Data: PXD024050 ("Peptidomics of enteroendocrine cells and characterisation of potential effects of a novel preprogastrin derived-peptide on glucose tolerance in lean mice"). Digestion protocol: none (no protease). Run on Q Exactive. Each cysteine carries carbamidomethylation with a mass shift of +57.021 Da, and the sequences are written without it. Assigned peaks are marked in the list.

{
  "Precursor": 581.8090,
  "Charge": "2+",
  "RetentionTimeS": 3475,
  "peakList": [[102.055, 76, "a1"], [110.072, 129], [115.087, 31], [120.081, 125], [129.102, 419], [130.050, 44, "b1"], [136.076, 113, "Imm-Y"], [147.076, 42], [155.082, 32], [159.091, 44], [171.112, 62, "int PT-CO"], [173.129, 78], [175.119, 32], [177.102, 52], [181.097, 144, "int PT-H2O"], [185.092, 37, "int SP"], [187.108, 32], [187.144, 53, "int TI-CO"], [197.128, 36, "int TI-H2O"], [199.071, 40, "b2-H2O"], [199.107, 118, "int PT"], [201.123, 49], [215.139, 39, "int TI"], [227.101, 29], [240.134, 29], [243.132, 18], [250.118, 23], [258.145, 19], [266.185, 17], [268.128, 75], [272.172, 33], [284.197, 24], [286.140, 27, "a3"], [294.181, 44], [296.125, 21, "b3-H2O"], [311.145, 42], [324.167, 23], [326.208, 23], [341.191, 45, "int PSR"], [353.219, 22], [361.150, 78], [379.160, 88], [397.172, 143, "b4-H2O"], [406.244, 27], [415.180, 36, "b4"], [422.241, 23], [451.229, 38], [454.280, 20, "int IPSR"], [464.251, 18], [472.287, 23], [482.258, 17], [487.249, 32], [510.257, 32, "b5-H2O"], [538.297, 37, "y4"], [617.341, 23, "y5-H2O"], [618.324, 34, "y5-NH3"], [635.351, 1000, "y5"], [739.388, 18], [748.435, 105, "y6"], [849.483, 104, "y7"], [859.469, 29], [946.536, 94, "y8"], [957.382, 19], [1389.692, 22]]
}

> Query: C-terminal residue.
Tyrosine, written Y.

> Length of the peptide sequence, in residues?
10 residues.

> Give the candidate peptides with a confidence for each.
{"[Acetyl]-SSPTIPSRLY": 0.99}

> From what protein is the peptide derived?
Cytochrome b-c1 complex subunit 9 (Uqcr10, Q8R1I1), residues 2 to 11.

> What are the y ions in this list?
y4, y5, y6, y7 and y8.

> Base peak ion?
The identity of the m/z 635.351 peak is y5: the last 5 residues (PSRLY), charge 1+.

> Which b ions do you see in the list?
b1 and b4.